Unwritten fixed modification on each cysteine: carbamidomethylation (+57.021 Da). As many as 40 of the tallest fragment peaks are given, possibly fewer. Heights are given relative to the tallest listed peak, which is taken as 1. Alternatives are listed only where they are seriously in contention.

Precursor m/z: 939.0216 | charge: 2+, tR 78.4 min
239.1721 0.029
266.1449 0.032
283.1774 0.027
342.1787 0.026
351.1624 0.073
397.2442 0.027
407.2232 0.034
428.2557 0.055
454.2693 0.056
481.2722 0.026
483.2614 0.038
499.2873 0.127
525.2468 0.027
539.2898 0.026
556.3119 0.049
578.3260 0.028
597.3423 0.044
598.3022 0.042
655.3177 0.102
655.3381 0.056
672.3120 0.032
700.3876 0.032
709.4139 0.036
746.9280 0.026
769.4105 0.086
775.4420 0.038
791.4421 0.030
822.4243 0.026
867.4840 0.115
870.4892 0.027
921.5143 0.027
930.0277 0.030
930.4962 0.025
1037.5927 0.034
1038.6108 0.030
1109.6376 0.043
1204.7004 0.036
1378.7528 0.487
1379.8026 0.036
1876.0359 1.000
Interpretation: AGSLGLPLMVAVIGGQTHR
Assignment confidence: 90%
Runners-up: none close
Chemical formula: C82H141N25O23S; Calculated monoisotopic mass: 1876.0353 Da; Bonds covered: 7 of 18; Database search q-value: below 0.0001; Precursor neutral mass: 1876.029 Da; Order not shown by the fragments: A1-L6, P7-L8, V10-A11, G15-R19
Fragment annotation:
239.1721 0.029 [unknown]
266.1449 0.032 [unknown]
283.1774 0.027 [unknown]
342.1787 0.026 [unknown]
351.1624 0.073 [unknown]
397.2442 0.027 [unknown]
407.2232 0.034 [unknown]
428.2557 0.055 [unknown]
454.2693 0.056 [unknown]
481.2722 0.026 [b6-H2O]
483.2614 0.038 [unknown]
499.2873 0.127 [b6]
525.2468 0.027 [unknown]
539.2898 0.026 [unknown]
556.3119 0.049 [unknown]
578.3260 0.028 [b7-H2O]
597.3423 0.044 [unknown]
598.3022 0.042 [y5]
655.3177 0.102 [y6]
655.3381 0.056 [unknown]
672.3120 0.032 [unknown]
700.3876 0.032 [unknown]
709.4139 0.036 [b8]
746.9280 0.026 [unknown]
769.4105 0.086 [unknown]
775.4420 0.038 [unknown]
791.4421 0.030 [unknown]
822.4243 0.026 [unknown]
867.4840 0.115 [y8]
870.4892 0.027 [unknown]
921.5143 0.027 [b10-H2O]
930.0277 0.030 [precursor-H2O++]
930.4962 0.025 [precursor-NH3++]
1037.5927 0.034 [y10]
1038.6108 0.030 [unknown]
1109.6376 0.043 [b12]
1204.7004 0.036 [b13-H2O]
1378.7528 0.487 [y13]
1379.8026 0.036 [unknown]
1876.0359 1.000 [unknown]

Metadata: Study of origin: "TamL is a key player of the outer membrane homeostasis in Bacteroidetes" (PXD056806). Sample organism: Flavobacterium johnsoniae. For digestion, trypsin was used. Which instrument? timsTOF Pro.